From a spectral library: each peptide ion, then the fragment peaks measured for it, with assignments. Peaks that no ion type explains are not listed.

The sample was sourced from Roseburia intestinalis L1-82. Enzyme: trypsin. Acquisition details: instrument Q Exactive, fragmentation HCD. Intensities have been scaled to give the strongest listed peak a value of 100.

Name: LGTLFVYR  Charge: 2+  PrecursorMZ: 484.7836
72.081 | 12 = imm. V
74.061 | 12 = imm. T
86.097 | 100 = imm. L/I
120.081 | 10 = imm. F
136.076 | 6 = imm. Y
143.118 | 7 = a(2)
158.092 | 3 = y(1)-NH3
159.076 | 3 = internal GT
171.113 | 14 = b(2)
175.119 | 14 = y(1)
187.144 | 16 = internal TL-CO
197.128 | 7 = internal TL-H2O
215.139 | 4 = internal TL
219.149 | 2 = internal FV-CO
233.165 | 2 = internal LF-CO
244.166 | 2 = a(3)
247.144 | 2 = internal FV
254.150 | 16 = b(3)-H2O
261.160 | 3 = internal LF
272.160 | 11 = b(3)
321.156 | 8 = y(2)-NH3
338.182 | 7 = y(2)
362.210 | 2 = internal TLF
367.234 | 1 = b(4)-H2O
390.724 | 2 = y(6)-H2O++
419.234 | 8 = y(7)-H2O++
420.223 | 1 = y(3)-NH3
437.251 | 16 = y(3)
584.319 | 49 = y(4)
697.402 | 14 = y(5)
798.451 | 9 = y(6)
837.460 | 7 = y(7)-H2O
855.472 | 20 = y(7)
Assignment confidence: firm

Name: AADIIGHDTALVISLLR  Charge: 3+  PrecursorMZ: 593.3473
143.081 | 18 = b(2)
173.128 | 6 = internal IS-CO
175.119 | 29 = y(1)
183.113 | 7 = internal IS-H2O
185.165 | 19 = internal LV-CO
195.087 | 9 = internal GH
201.123 | 24 = internal IS
213.160 | 8 = internal LV
229.118 | 8 = internal DI
253.093 | 6 = internal HD
258.108 | 23 = b(3)
271.176 | 13 = y(2)-NH3
288.203 | 9 = y(2)
296.196 | 6 = internal ISL-H2O
308.172 | 4 = internal IGH
310.114 | 7 = internal GHD
314.207 | 5 = internal ISL
343.197 | 8 = a(4)
353.181 | 70 = b(4)-H2O
371.192 | 9 = b(4)
401.286 | 17 = y(3)
488.319 | 92 = y(4)
601.403 | 100 = y(5)
619.367 | 6 = y(11)++
647.877 | 4 = y(12)++
678.355 | 4 = b(7)
700.471 | 46 = y(6)
704.420 | 6 = y(13)++
793.382 | 7 = b(8)
813.555 | 13 = y(7)
818.475 | 7 = y(15)++
876.419 | 7 = b(9)-H2O
884.592 | 7 = y(8)
894.430 | 15 = b(9)
937.474 | 6 = a(10)
947.457 | 13 = b(10)-H2O
965.468 | 43 = b(10)
985.640 | 8 = y(9)
1078.552 | 33 = b(11)
1100.666 | 13 = y(10)
1177.622 | 9 = b(12)
1294.749 | 5 = y(12)
Assignment confidence: firm

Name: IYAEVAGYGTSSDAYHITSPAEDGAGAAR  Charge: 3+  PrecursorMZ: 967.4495
201.087 | 23 = internal AE
201.123 | 4 = internal EV-CO
207.112 | 9 = internal YA-CO
223.155 | 4 = internal HI-CO
229.118 | 7 = internal EV
235.107 | 19 = internal YA
249.159 | 67 = a(2)
251.150 | 5 = internal HI
277.154 | 61 = b(2)
300.155 | 26 = internal AEV
348.191 | 38 = b(3)
364.150 | 34 = internal YAE
371.192 | 9 = internal AEVA
374.214 | 5 = y(4)
449.239 | 9 = a(4)
463.218 | 22 = internal YAEV
477.234 | 24 = b(4)
485.247 | 4 = y(6)-NH3
502.273 | 100 = y(6)
548.308 | 8 = a(5)
576.303 | 9 = b(5)
599.287 | 7 = y(7)-H2O
617.300 | 26 = y(7)
676.829 | 5 = y(14)++
746.340 | 6 = y(8)
851.391 | 4 = y(17)++
914.431 | 45 = y(10)
988.949 | 7 = y(20)++
1001.464 | 32 = y(11)
1017.462 | 19 = y(21)++
1098.996 | 8 = y(22)++
1102.511 | 62 = y(12)
1118.497 | 4 = y(23)-H2O++
1127.504 | 30 = y(23)++
1154.517 | 8 = y(24)-NH3++
1163.022 | 29 = y(24)++
1212.555 | 12 = y(25)++
1215.596 | 34 = y(13)
1277.083 | 5 = y(26)++
1312.592 | 8 = y(27)++
1352.656 | 29 = y(14)
1515.720 | 9 = y(15)
1516.722 | 10 = y(15) iso1
1586.752 | 7 = y(16)
Assignment confidence: firm

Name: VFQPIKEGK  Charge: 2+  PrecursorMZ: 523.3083
84.045 | 51 = imm. E-H2O
84.081 | 46 = imm. K-NH3
86.097 | 100 = imm. L/I
101.071 | 92 = imm. Q
102.055 | 3 = imm. E
120.081 | 84 = imm. F
129.102 | 71 = y(1)-H2O
130.086 | 11 = y(1)-NH3
147.113 | 14 = y(1)
183.149 | 13 = internal PI-CO
186.124 | 5 = y(2)-H2O
204.134 | 13 = y(2)
211.144 | 7 = internal PI
219.149 | 79 = a(2)
242.186 | 6 = internal IK
247.144 | 33 = b(2)
276.134 | 27 = internal FQ
315.166 | 11 = y(3)-H2O
333.176 | 13 = y(3)
336.208 | 6 = y(6)++
339.238 | 8 = internal PIK
375.202 | 9 = b(3)
391.231 | 16 = y(7)-H2O++
391.727 | 17 = y(7)-NH3++
443.261 | 6 = y(4)-H2O
461.272 | 19 = y(4)
468.281 | 13 = internal PIKE
574.355 | 6 = y(5)
653.399 | 5 = y(6)-H2O
671.408 | 79 = y(6)
781.456 | 9 = y(7)-H2O
782.442 | 24 = y(7)-NH3
799.464 | 3 = y(7)
Assignment confidence: firm

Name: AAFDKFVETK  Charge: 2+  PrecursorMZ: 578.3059
84.045 | 3 = imm. E-H2O
84.081 | 47 = imm. K-NH3
101.108 | 4 = imm. K
102.055 | 4 = imm. E
115.087 | 51 = a(2)
120.081 | 100 = imm. F
129.102 | 66 = y(1)-H2O
130.086 | 24 = y(1)-NH3
143.081 | 33 = b(2)
147.113 | 31 = y(1)
191.118 | 10 = internal AF-CO
219.113 | 4 = internal AF
219.149 | 4 = internal FV-CO
230.150 | 10 = y(2)-H2O
231.134 | 2 = y(2)-NH3
235.107 | 5 = internal FD-CO
244.129 | 11 = internal DK
247.144 | 5 = internal FV
248.160 | 59 = y(2)
263.102 | 11 = internal FD
290.150 | 5 = b(3)
334.139 | 4 = internal AFD
359.192 | 12 = y(3)-H2O
376.188 | 3 = internal FVE
376.221 | 5 = y(6)++
377.203 | 9 = y(3)
391.197 | 8 = internal FDK
405.176 | 5 = b(4)
433.734 | 5 = y(7)++
476.270 | 9 = y(4)
490.266 | 2 = internal DKFV
498.263 | 3 = y(8)-H2O++
504.280 | 3 = internal KFVE
507.269 | 20 = y(8)++
533.272 | 3 = b(5)
538.265 | 5 = internal FDKF
542.787 | 14 = y(9)++
569.301 | 3 = prec-H2O++
605.329 | 3 = y(5)-H2O
623.339 | 17 = y(5)
662.328 | 3 = b(6)-H2O
680.340 | 7 = b(6)
751.434 | 14 = y(6)
779.409 | 5 = b(7)
848.449 | 2 = y(7)-H2O
866.461 | 19 = y(7)
908.449 | 4 = b(8)
995.518 | 2 = y(8)-H2O
1013.530 | 15 = y(8)
Assignment confidence: firm